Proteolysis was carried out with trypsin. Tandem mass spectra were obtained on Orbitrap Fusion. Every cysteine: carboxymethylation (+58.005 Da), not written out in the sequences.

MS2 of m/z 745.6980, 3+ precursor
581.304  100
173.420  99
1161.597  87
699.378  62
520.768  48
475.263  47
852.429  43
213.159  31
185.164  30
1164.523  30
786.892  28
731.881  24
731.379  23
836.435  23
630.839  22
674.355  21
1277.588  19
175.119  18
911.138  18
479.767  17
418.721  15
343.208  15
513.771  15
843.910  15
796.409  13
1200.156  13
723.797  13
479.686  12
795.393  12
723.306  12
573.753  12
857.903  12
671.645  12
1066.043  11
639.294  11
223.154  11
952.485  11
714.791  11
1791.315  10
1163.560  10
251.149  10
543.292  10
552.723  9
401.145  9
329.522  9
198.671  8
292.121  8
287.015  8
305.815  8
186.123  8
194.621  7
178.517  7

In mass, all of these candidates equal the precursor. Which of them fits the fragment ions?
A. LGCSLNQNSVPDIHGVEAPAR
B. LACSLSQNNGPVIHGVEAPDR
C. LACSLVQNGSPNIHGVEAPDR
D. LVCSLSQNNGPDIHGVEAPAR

A. Matched b and y ions per candidate: 15 for A, 1 for B, 1 for C and 10 for D.

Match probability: 0.99
Assignments: y1 = 175.119; y3 = 343.208; y5 = 543.292; y7 = 699.378; y8 = 836.435; y8^2 = 418.721; y9^2 = 475.263; y11 = 1161.597; y11^2 = 581.304; y12^2 = 630.839; y13^2 = 674.355; y14^2 = 731.379; y15^2 = 795.393; y16^2 = 852.429; y18^2 = 952.485; y15-NH3^2 = 786.892; y16-NH3^2 = 843.910; b4-H2O = 401.145; int(IH-CO) = 223.154; int(IH) = 251.149; y14^2 iso1 = 731.881